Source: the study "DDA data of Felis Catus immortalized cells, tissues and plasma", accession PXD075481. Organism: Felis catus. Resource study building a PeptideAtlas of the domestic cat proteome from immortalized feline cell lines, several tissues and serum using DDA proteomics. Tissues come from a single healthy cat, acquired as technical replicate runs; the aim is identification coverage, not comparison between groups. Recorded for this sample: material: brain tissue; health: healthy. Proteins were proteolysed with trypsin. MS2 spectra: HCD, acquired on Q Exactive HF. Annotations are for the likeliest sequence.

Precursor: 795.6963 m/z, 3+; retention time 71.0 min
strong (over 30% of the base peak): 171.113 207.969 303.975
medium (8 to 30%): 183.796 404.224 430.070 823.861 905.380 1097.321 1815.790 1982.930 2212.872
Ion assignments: b2 171.11 | y3 404.22 | y13 2+ 823.86 | y14 2+ 905.38
Best hit: GLEYLYFNVHDEDRDDQTR
Confidence in the match: tentative, 60%